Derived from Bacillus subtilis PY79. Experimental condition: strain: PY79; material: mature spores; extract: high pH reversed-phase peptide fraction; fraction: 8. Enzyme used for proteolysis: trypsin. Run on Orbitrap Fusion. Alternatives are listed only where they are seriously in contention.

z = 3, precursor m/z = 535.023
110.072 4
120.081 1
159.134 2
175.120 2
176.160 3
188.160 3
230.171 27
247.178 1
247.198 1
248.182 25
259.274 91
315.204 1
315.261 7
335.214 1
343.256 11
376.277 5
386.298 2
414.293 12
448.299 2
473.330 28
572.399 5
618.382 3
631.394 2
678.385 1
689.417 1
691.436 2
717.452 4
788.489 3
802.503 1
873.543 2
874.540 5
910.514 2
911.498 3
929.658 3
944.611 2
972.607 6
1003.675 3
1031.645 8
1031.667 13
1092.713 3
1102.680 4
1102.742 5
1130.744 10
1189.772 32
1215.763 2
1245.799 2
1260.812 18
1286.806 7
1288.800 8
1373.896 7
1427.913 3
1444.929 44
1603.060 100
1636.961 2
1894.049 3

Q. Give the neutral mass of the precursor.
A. From (m/z − 1.00728) × 3 we get 1602.047 Da.

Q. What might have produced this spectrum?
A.
* (tmt)-LAPYK(tmt)VPK(tmt) 0.99

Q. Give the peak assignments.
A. y1 = 376.277, y2 = 473.330, y3 = 572.399, y4 = 929.658, y5 = 1092.713, y6 = 1189.772, y7 = 1260.812, b1 = 343.256, b2 = 414.293, b5 = 1031.667, b6 = 1130.744, a1 = 315.261, a2 = 386.298, a5 = 1003.675, a6 = 1102.742, p = 1603.060, internal PYK(tmt) = 618.382, internal APYK(tmt) = 689.417, internal PYK(tmt)V = 717.452, whole tag = 230.171

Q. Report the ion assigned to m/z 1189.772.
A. m/z: 1189.772 | Ion: y6 | Description: the last 6 residues (PYKVPK), charge 1+

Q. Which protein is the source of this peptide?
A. Long-chain-fatty-acid--CoA ligase (lcfA, P94547), residues 521 to 528.

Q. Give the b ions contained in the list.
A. b1, b2, b5 and b6.